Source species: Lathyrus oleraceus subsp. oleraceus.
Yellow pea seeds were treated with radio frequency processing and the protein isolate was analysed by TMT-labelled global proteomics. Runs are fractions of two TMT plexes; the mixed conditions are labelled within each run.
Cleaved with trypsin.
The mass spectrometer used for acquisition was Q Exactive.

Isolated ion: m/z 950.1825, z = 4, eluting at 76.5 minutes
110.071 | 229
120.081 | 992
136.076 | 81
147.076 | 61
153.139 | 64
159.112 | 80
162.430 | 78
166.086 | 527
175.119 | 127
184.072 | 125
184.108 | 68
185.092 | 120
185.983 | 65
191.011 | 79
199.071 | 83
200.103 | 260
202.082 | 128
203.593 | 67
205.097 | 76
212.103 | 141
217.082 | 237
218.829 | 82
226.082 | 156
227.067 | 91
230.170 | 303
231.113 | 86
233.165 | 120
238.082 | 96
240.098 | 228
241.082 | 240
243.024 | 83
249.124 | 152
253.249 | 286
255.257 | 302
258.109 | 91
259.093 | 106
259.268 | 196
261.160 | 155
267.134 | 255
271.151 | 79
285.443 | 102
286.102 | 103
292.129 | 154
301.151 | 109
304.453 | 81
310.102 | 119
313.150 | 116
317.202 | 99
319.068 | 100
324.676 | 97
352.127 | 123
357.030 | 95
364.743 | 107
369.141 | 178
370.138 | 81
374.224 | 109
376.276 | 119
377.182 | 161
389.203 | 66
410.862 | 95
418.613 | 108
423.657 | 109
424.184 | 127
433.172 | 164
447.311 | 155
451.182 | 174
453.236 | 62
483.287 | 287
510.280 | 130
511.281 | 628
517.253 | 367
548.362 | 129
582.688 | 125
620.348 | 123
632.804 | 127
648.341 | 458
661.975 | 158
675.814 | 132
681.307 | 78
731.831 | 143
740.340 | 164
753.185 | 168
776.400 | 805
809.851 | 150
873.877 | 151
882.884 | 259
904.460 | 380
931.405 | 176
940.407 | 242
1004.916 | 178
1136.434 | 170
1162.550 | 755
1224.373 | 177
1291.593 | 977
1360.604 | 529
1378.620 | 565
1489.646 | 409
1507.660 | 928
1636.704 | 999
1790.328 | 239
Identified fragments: 166.086 is y1 | 267.134 is y2 | 317.202 is b1 | 374.224 is b2 | 511.281 is b3 | 648.341 is b4 | 324.676 is b4^2+ | 776.400 is b5 | 904.460 is b6 | 517.253 is b7^2+ | 1162.550 is b8 | 1291.593 is b9 | 1378.620 is b10 | 1507.660 is b11 | 1636.704 is b12 | 882.884 is b13^2+ | 249.124 is y2-18 | 377.182 is y3-18 | 1360.604 is b10-18 | 1489.646 is b11-18 | 809.851 is b12-18^2+ | 873.877 is b13-18^2+ | 483.287 is a3 | 620.348 is a4 | 184.072 is internal NS-18 | 199.071 is internal ES-18 | 200.103 is internal AQ | 202.082 is internal NS | 205.097 is internal GF | 217.082 is internal ES | 233.165 is internal FL-28 | 240.098 is internal QE-18 | 241.082 is internal EE-18 | 258.109 is internal QE | 259.093 is internal EE | 261.160 is internal FL | 292.129 is internal SGF | 301.151 is internal NSV | 451.182 is internal FSSE | 110.071 is immonium H | 120.081 is immonium F | 230.170 is intact tag
Proposed peptide: [+229.1629]-SGHHQQEEESEEQNEGNSVLSGFSSEFLAQTF
Assignment confidence: strong
PTMs: a TMT 6/10/11-plex tag on the N-terminus
Precursor error: +2.1 ppm
Share of listed intensity explained: 66%
Bond coverage: 15 of 31
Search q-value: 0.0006
Observed mass: 3796.701 Da